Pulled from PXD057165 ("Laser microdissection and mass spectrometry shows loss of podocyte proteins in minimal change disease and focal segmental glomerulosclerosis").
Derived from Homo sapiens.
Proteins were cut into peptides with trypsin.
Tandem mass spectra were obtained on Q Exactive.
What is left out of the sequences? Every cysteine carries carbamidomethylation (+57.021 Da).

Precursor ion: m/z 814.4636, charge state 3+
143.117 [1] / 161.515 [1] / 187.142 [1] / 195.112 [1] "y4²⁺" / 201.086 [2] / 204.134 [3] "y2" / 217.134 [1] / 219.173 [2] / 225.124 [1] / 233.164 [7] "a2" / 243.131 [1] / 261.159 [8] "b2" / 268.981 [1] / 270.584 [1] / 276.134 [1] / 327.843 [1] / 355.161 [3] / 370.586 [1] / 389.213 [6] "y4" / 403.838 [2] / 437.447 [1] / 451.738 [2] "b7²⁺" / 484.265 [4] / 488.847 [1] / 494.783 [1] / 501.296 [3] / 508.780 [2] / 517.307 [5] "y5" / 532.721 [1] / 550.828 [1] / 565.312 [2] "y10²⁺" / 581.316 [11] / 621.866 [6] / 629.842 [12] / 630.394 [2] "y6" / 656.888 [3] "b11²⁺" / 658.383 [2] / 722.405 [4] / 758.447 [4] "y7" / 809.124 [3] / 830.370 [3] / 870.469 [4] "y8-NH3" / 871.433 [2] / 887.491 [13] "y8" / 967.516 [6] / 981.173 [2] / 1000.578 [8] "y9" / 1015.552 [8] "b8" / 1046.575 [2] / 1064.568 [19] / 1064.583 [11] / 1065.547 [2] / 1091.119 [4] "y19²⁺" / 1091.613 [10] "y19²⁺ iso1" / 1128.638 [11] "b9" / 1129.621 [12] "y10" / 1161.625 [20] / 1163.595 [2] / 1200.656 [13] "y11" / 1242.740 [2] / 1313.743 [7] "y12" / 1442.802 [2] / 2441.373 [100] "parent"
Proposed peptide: FLEQQNK[Methyl]ILLAELEQLKGQGK
Conf.: likely, 65%
Lower-ranked matches: FLE[Methyl]QQNKILLAELEQLKGQGK [unlikely, 25%]
Protein: Vimentin (VIM, P08670)
Organism: Homo sapiens